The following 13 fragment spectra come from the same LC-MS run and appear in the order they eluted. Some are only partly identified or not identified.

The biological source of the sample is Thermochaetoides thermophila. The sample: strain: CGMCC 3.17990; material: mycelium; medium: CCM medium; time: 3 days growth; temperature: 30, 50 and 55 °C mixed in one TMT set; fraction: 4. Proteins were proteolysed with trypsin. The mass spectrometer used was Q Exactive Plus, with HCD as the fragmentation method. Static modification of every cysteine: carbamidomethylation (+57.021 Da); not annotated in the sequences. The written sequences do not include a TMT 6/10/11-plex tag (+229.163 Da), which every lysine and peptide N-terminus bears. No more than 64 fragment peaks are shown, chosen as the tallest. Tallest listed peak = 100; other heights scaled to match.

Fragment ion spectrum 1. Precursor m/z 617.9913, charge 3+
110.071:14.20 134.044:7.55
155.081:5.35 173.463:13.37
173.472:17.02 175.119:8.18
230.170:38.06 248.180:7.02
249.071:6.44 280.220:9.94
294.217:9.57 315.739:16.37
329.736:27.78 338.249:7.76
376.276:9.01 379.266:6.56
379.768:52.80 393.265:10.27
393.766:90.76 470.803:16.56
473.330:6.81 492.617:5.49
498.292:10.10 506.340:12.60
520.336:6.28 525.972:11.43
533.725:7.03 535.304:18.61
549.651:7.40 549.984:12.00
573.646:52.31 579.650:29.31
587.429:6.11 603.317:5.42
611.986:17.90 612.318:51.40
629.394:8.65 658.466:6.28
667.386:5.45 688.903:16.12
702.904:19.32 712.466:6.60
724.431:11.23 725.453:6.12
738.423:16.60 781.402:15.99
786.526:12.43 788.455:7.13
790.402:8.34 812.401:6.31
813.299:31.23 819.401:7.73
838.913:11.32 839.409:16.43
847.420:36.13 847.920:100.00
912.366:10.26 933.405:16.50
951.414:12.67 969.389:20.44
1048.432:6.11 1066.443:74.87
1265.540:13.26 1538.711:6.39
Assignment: none found

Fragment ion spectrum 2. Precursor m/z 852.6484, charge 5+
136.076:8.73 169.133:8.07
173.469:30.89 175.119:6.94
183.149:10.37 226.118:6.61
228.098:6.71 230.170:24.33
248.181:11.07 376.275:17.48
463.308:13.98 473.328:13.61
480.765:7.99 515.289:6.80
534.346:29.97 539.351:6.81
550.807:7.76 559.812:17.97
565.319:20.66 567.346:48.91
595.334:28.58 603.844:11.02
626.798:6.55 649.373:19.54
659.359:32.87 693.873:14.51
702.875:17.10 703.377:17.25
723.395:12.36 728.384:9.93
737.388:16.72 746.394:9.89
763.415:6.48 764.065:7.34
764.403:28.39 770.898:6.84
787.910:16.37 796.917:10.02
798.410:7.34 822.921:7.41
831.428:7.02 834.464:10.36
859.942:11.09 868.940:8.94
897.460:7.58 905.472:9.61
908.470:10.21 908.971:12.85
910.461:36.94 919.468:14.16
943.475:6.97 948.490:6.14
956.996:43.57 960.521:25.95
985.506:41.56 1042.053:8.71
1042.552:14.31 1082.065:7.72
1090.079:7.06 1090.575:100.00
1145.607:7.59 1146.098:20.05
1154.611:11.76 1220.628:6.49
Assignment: LSHPPQGTAAQSSTSGTIQPLGPPSADRETVPVDDASK with an M+1 precursor
ID confidence: almost certain, 98%
PTMs: only the fixed ones
Chemical formula: C176[13C]8H299N49[15N]2O64
Organism: Chaetomium thermophilum
Residues whose order the peaks leave open: L1-H3, P4-A9, S15-G16, S25-D27, R28-V31, P32-V33
Fragment ions:
376.275 y1
463.308 y2
534.346 y3
649.373 y4
764.403 y5
960.521 y7
480.765 y7²⁺
723.395 y11²⁺
859.942 y14²⁺
908.470 y15²⁺
956.996 y16²⁺
985.506 y17²⁺
1042.053 y18²⁺
1090.575 y19²⁺
1154.611 y20²⁺
567.346 b3
559.812 b9²⁺
595.334 b10²⁺
659.359 b11²⁺
702.875 b12²⁺
746.394 b13²⁺
796.917 b14²⁺
868.940 b16²⁺
919.468 b17²⁺
948.490 y16-NH3²⁺
1082.065 y19-NH3²⁺
1145.607 y20-H2O²⁺
1146.098 y20-NH3²⁺
515.289 b8-H2O²⁺
550.807 b9-H2O²⁺
693.873 b12-H2O²⁺
737.388 b13-H2O²⁺
787.910 b14-H2O²⁺
831.428 b15-H2O²⁺
910.461 b17-H2O²⁺
539.351 a3
226.118 internal PQ
230.170 tag ion
703.377 b12²⁺ isotope
908.971 y15²⁺ isotope
1042.552 y18²⁺ isotope

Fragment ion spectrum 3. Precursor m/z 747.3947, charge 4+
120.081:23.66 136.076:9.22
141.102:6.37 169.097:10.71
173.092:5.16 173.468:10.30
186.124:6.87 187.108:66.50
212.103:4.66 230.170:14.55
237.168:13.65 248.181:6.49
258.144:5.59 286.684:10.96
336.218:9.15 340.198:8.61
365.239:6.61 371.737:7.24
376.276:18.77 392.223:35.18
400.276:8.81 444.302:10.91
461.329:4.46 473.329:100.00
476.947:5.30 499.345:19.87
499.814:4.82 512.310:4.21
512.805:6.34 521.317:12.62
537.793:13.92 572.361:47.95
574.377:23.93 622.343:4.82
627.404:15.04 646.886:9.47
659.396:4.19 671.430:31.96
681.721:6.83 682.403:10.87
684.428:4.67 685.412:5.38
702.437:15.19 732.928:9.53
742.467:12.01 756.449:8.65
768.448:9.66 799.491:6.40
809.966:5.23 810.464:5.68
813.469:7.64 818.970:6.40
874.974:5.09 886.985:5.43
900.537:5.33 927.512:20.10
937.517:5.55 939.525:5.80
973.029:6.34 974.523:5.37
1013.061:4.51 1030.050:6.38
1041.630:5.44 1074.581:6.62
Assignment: VAVQEGNFPEKDTANNGTQQAAAPA
ID confidence: highly likely, 90%
PTMs: only the fixed ones
Chemical formula: C122[13C]8H206N34[15N]2O44
Organism: Chaetomium thermophilum
Peptide ends: one end was not made by the enzyme
Residues whose order the peaks leave open: V1-A2, P9-D12, N16-A22, P24-A25
Fragment ions:
187.108 y2
258.144 y3
400.276 b2
499.345 b3
627.404 b4
756.449 b5
813.469 b6
927.512 b7
1074.581 b8
886.985 b12²⁺
937.517 b13²⁺
973.029 b14²⁺
1030.050 b15²⁺
169.097 y2-H2O
120.081 immonium F
230.170 tag ion

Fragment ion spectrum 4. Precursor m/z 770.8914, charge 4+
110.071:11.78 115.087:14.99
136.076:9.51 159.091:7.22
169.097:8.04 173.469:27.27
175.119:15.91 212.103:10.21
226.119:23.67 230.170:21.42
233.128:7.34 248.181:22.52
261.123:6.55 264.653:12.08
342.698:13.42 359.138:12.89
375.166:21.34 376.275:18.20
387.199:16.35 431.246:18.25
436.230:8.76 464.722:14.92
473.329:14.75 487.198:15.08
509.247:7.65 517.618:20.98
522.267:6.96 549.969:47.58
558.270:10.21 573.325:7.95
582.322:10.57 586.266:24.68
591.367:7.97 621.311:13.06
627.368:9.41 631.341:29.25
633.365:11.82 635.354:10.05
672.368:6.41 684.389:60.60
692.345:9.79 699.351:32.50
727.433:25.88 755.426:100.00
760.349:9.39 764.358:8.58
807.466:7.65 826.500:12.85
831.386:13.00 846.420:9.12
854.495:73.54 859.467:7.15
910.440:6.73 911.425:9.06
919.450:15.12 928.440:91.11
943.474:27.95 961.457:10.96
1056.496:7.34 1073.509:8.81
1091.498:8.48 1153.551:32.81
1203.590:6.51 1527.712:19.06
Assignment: SGGPVGAVPGGM(+15.99)QVIPYNPQPAGGHYGNR with an M+1 precursor
ID confidence: highly likely, 85%
PTMs: oxidation on M12
Chemical formula: C132[13C]4H208N39[15N]O40S
Organism: Chaetomium thermophilum
Residues whose order the peaks leave open: S1-G3, P4-V5, P9-I15, P16-N18, G23-H25, Y26-N28
Fragment ions:
175.119 y1
509.247 y4
760.349 y7
831.386 y8
928.440 y9
464.722 y9²⁺
1056.496 y10
1153.551 y11
1527.712 y14
764.358 y14²⁺
431.246 b3
627.368 b5
684.389 b6
755.426 b7
854.495 b8
727.433 a7
826.500 a8
169.097 internal PA
212.103 internal NP
226.119 internal PQ
233.128 internal PY-CO
261.123 internal PY
359.138 internal PGGM(+15.99)
375.166 internal PYN
487.198 internal PGGM(+15.99)Q
586.266 internal PGGM(+15.99)QV
110.071 immonium H
136.076 immonium Y
230.170 tag ion

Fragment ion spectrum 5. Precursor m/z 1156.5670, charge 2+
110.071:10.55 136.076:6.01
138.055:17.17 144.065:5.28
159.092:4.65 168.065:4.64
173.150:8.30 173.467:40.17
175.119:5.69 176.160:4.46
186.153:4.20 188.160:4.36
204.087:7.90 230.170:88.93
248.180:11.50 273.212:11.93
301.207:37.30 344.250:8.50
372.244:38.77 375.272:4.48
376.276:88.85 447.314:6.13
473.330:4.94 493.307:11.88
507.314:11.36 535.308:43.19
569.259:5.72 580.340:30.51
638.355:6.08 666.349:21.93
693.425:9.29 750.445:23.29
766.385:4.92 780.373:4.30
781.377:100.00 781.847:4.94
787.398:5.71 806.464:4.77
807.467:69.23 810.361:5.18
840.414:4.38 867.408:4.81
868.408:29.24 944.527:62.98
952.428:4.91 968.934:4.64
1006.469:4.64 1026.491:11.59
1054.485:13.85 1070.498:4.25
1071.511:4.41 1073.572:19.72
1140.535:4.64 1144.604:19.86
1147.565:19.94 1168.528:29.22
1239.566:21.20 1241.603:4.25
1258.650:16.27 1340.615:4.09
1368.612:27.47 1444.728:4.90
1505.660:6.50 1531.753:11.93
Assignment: AAYMDSWNAEHGGISN(+0.98)K with an M+2 precursor
ID confidence: highly likely, 85%
Other candidates: AAYMDSWNAEHGGISNK with an M+3 precursor (less likely, 5%)
PTMs: deamidation on N16
Chemical formula: C95[13C]8H154N24[15N]2O32S
Organism: Chaetomium thermophilum
Residues whose order the peaks leave open: I14-N16
Fragment ions (best match):
376.276 y1
301.207 b1
372.244 b2
535.308 b3
666.349 b4
781.377 b5
868.408 b6
1054.485 b7
1168.528 b8
1239.566 b9
1368.612 b10
1505.660 b11
781.847 b12²⁺
810.361 b13²⁺
273.212 a1
344.250 a2
507.314 a3
638.355 a4
840.414 a6
1026.491 a7
1140.535 a8
1340.615 a10
110.071 immonium H
136.076 immonium Y
159.092 immonium W
230.170 tag ion

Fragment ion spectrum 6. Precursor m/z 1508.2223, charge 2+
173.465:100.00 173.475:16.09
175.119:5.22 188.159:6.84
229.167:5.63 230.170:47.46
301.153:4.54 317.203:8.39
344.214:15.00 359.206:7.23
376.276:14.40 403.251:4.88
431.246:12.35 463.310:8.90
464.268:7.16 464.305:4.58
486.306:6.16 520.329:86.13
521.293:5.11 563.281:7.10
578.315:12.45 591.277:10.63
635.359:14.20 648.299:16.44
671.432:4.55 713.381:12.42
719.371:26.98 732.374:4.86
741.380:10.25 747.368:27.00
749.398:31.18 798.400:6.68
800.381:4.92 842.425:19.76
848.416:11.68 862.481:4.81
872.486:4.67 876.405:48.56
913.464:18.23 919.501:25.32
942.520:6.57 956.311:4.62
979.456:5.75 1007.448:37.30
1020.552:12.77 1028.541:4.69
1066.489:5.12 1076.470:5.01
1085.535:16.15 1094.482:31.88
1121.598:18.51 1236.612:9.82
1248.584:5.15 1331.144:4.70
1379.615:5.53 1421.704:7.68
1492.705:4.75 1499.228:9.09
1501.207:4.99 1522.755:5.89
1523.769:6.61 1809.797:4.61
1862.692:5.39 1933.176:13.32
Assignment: NSCGVEMSPSTLTGQDTTGINDGSK with an M+1 precursor
ID confidence: almost certain, 99%
PTMs: only the fixed ones
Chemical formula: C116[13C]8H206N32[15N]2O48S2
Organism: Chaetomium thermophilum
Residues whose order the peaks leave open: P9-T11, G14-Q15
Fragment ions:
376.276 y1
463.310 y2
520.329 y3
635.359 y4
749.398 y5
862.481 y6
919.501 y7
1020.552 y8
1121.598 y9
1236.612 y10
1421.704 y12
1522.755 y13
344.214 b1
431.246 b2
591.277 b3
648.299 b4
747.368 b5
876.405 b6
1007.448 b7
1094.482 b8
1379.615 b11
1492.705 b12
732.374 y5-NH3
1076.470 b8-H2O
403.251 a2
563.281 a3
719.371 a5
848.416 a6
979.456 a7
1066.489 a8
1499.228 parent-NH3²⁺
230.170 tag ion
1523.769 y13 isotope

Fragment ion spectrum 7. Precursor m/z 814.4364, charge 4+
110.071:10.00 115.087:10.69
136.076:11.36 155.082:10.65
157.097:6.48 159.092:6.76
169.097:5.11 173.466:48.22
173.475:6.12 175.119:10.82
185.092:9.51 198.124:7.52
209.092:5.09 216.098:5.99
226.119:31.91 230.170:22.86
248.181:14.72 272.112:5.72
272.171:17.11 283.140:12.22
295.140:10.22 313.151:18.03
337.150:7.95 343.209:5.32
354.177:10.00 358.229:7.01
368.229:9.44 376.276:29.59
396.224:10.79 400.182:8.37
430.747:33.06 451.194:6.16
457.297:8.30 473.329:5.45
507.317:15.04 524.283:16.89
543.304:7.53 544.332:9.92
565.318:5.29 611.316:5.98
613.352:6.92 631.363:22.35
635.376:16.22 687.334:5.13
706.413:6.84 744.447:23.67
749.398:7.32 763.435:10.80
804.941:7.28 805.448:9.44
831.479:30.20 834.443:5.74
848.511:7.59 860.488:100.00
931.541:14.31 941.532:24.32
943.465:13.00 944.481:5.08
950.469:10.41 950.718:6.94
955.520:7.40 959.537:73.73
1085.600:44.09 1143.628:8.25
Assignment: QVSSLSQPSQSSLSPGAGIQPQPGAQMK with an M+1 precursor
ID confidence: highly likely, 95%
PTMs: only the fixed ones
Chemical formula: C133[13C]8H235N37[15N]2O46S
Organism: Chaetomium thermophilum
Residues whose order the peaks leave open: P8-S9, Q10-S14, P15-Q20, P21-Q22
Fragment ions:
376.276 y1
507.317 y2
635.376 y3
706.413 y4
763.435 y5
860.488 y6
430.747 y6²⁺
1085.600 y8
543.304 y8²⁺
804.941 y14²⁺
358.229 b1
457.297 b2
544.332 b3
631.363 b4
744.447 b5
831.479 b6
959.537 b7
1143.628 b9
613.352 b4-H2O
941.532 b7-H2O
931.541 a7
155.082 internal PG
157.097 internal PS-CO
185.092 internal PS
198.124 internal QP-CO
216.098 internal SQ
226.119 internal QP
283.140 internal QPG
295.140 internal SQP-H2O
313.151 internal SQP
354.177 internal QPQ
396.224 internal GIQP
400.182 internal SQPS
524.283 internal PGAGIQ
230.170 tag ion
805.448 y14²⁺ isotope

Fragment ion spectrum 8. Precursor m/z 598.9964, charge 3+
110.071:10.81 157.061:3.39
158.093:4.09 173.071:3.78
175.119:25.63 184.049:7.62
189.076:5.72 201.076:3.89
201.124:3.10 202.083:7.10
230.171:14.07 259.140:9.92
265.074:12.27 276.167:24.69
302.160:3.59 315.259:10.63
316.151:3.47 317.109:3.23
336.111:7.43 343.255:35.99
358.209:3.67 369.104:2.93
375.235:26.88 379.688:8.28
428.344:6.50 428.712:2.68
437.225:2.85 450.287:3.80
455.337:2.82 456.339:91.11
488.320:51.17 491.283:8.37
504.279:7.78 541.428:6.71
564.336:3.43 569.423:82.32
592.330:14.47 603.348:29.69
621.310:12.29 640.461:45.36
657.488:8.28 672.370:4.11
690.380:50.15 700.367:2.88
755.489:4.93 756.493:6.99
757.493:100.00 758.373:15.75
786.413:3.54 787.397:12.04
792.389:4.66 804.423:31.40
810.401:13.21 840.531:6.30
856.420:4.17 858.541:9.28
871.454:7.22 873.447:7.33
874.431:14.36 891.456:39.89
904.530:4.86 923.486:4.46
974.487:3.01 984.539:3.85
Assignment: IIIAN(+0.98)M(+15.99)SNSDLVTR with an M+2 precursor
ID confidence: highly likely, 90%
PTMs: deamidation on N5 and oxidation on M6
Chemical formula: C73[13C]4H134N19[15N]O26S
Organism: Chaetomium thermophilum
Residues whose order the peaks leave open: none
Fragment ions:
175.119 y1
276.167 y2
375.235 y3
488.320 y4
603.348 y5
690.380 y6
804.423 y7
891.456 y8
343.255 b1
456.339 b2
569.423 b3
640.461 b4
755.489 b5
158.093 y1-NH3
259.140 y2-NH3
358.209 y3-NH3
672.370 y6-H2O
786.413 y7-H2O
787.397 y7-NH3
873.447 y8-H2O
874.431 y8-NH3
437.225 y8-H2O²⁺
974.487 y9-CH4SO
315.259 a1
428.344 a2
541.428 a3
592.330 parent-H2O³⁺
201.124 internal VT
202.083 internal SN
316.151 internal SDL
317.109 internal NSD
230.171 tag ion
756.493 b5 isotope
757.493 b5 2nd isotope

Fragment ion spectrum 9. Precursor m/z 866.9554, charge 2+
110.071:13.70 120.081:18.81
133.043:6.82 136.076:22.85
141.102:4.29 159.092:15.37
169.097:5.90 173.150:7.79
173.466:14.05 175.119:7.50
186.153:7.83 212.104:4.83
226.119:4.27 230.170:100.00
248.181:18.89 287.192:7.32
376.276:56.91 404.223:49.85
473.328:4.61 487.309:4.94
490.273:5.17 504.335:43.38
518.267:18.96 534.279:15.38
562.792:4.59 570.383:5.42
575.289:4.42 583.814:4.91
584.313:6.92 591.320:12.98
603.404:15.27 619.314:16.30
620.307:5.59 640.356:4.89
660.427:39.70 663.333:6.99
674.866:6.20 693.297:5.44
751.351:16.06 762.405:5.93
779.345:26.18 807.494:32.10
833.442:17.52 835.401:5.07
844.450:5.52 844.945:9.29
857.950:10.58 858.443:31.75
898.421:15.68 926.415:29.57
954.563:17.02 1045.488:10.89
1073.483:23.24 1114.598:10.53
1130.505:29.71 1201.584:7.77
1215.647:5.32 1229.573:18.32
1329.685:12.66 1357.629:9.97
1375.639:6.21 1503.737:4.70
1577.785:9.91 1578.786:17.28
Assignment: GN(+0.98)NTCFFGVQK with an M+2 precursor
ID confidence: more likely than not, 65%
Other candidates: GNN(+0.98)TCFFGVQK with an M+2 precursor (less likely, 15%); GNNTCFFGVQK with an M+3 precursor (less likely, 10%)
Organism: Chaetomium thermophilum
Fragment ions (best match):
376.276 y1
504.335 y2
603.404 y3
660.427 y4
807.494 y5
954.563 y6
1114.598 y7
1215.647 y8
1329.685 y9
287.192 b1
487.309 y2-NH3
120.081 immonium F
133.043 immonium C(cam)
230.170 tag ion

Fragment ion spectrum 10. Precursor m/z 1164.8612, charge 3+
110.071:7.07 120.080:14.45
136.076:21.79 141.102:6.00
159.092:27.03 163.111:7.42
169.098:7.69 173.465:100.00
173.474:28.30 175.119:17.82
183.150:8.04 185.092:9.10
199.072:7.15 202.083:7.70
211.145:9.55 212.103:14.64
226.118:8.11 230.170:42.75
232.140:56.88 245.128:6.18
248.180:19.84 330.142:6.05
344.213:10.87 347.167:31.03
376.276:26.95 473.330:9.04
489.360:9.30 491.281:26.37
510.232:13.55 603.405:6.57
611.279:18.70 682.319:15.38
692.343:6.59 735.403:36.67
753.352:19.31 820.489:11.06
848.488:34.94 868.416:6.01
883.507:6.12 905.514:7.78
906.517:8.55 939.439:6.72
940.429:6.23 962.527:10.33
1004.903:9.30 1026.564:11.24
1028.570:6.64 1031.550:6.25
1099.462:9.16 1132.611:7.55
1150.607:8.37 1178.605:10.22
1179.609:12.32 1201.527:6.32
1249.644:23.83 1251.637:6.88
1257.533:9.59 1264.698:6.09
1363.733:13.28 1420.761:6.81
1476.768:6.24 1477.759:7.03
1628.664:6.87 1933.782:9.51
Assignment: NFPFIGGSEAIGGWNSPNCGTCWAATYN(+0.98)GR with an M+1 precursor
ID confidence: more likely than not, 65%
Other candidates: NFPFIGGSEAIGGWN(+0.98)SPNCGTCWAATYN(+0.98)GR (less likely, 20%)
Organism: Chaetomium thermophilum
Fragment ions (best match):
175.119 y1
232.140 y2
347.167 y3
510.232 y4
611.279 y5
682.319 y6
753.352 y7
939.439 y8
1099.462 y9
1257.533 y11
1628.664 y14
344.213 b1
491.281 b2
735.403 b4
848.488 b5
905.514 b6
962.527 b7
1178.605 b9
1249.644 b10
1476.768 b13
330.142 y3-NH3
1031.550 b8-H2O
820.489 a5
1150.607 a9
185.092 internal SP
202.083 internal NS
212.103 internal PN
245.128 internal FP
120.080 immonium F
136.076 immonium Y
159.092 immonium W
230.170 tag ion
906.517 b6 isotope
1179.609 b9 isotope
1477.759 b13 isotope

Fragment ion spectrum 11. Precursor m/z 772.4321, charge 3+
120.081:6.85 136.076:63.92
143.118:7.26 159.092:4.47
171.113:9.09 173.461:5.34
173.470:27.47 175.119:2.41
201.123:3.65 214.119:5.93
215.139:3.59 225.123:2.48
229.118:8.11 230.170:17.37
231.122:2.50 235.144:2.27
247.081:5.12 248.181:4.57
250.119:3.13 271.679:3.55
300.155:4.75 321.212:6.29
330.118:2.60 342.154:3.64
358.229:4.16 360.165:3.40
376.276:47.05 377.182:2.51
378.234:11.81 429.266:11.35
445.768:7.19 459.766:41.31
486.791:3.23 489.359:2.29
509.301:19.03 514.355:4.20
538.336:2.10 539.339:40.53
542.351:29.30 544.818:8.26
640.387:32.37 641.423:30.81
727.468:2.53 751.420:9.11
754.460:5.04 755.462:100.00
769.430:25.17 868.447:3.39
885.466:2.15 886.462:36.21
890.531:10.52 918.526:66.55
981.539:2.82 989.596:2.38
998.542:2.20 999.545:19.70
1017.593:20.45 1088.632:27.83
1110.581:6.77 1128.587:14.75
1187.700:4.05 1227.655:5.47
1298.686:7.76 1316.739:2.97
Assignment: QALVNYVAVELN(+0.98)ETYK with an M+2 precursor
ID confidence: more likely than not, 80%
Other candidates: QALVNYVAVELNETYK with an M+3 precursor (less likely, 10%)
Organism: Chaetomium thermophilum
Fragment ions (best match):
376.276 y1
539.339 y2
640.387 y3
769.430 y4
886.462 y13²⁺
358.229 b1
429.266 b2
542.351 b3
641.423 b4
755.462 b5
918.526 b6
1017.593 b7
1088.632 b8
1187.700 b9
1316.739 b10
751.420 y4-H2O
514.355 a3
727.468 a5
890.531 a6
989.596 a7
143.118 internal VA-CO
171.113 internal VA
201.123 internal VE-CO
214.119 internal VN
229.118 internal VE
300.155 internal AVE
377.182 internal VNY
136.076 immonium Y
230.170 tag ion

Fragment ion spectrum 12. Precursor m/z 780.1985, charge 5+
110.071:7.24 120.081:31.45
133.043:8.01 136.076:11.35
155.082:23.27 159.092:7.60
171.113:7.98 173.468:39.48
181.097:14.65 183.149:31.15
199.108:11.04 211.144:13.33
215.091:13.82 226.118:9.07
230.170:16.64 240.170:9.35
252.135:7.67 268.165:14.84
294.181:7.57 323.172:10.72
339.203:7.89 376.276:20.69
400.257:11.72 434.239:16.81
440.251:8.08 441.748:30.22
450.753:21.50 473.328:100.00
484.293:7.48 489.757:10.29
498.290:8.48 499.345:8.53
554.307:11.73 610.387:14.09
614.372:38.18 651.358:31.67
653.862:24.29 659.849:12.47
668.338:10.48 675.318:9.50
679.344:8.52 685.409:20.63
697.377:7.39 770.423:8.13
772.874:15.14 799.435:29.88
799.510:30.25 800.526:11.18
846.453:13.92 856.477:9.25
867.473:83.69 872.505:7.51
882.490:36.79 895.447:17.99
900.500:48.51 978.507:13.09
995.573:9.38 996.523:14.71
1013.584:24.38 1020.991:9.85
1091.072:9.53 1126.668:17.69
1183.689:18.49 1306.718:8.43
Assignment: VGIDANTILGPIMAFDPNASCN(+0.98)SPTLQPCHPK with an M+2 precursor
ID confidence: about even, 45%
Other candidates: VGIDANTILGPIMAFDPN(+0.98)ASCNSPTLQPCHPK with an M+2 precursor (less likely, 30%); VGIDANTILGPIMAFDPNASCNSPTLQPCHPK with an M+3 precursor (less likely, 15%)
Organism: Chaetomium thermophilum
Fragment ions (best match):
376.276 y1
473.328 y2
610.387 y3
770.423 y4
867.473 y5
434.239 y5²⁺
1306.718 y9
653.862 y9²⁺
697.377 y10²⁺
499.345 b3
614.372 b4
685.409 b5
900.500 b7
1013.584 b8
1126.668 b9
1183.689 b10
978.507 y6-NH3
489.757 y6-NH3²⁺
882.490 b7-H2O
995.573 b8-H2O
872.505 a7
155.082 internal GP
171.113 internal GI
181.097 internal PT-H2O
183.149 internal PI-CO
199.108 internal PT
211.144 internal PI
226.118 internal QP
268.165 internal LGP
339.203 internal LQP
440.251 internal PTLQ
675.318 internal PIMAFD
110.071 immonium H
120.081 immonium F
133.043 immonium C(cam)
230.170 tag ion

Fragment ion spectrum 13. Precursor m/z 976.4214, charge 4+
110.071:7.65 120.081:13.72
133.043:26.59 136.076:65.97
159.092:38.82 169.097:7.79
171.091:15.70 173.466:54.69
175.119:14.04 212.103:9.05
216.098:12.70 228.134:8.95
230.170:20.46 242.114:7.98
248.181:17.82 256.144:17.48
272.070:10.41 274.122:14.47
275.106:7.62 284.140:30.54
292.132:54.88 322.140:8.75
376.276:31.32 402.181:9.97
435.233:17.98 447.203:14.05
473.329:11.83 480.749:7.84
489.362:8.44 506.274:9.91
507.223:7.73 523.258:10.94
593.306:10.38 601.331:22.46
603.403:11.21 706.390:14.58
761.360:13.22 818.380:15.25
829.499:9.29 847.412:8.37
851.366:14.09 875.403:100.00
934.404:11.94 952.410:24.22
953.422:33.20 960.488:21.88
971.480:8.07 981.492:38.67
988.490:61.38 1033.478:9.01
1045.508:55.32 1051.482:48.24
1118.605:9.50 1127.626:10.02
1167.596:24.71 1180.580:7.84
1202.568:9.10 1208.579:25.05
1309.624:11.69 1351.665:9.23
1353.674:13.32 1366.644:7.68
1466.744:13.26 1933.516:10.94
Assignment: WGQCGGIGYTGCTN(+0.98)CVAGTTCTELNPWYSQCL with an M+1 precursor
ID confidence: less likely, 35%
Other candidates: WGQCGGIGYTGCTNCVAGTTCTELN(+0.98)PWYSQCL with an M+1 precursor (less likely, 35%); WGQCGGIGYTGCTNCVAGTTCTELNPWYSQCL with an M+2 precursor (less likely, 20%)
Organism: Chaetomium thermophilum
Fragment ions (best match):
292.132 y2
507.223 y4
953.422 y7
601.331 b3
761.360 b4
818.380 b5
875.403 b6
988.490 b7
1045.508 b8
1208.579 b9
1309.624 b10
1366.644 b11
274.122 y2-H2O
402.181 y3-H2O
847.412 a6
960.488 a7
1180.580 a9
212.103 internal NP
216.098 internal SQ
228.134 internal LN
256.144 internal PW-CO
284.140 internal PW
322.140 internal GYT
447.203 internal PWY
133.043 immonium C(cam)
136.076 immonium Y
159.092 immonium W
230.170 tag ion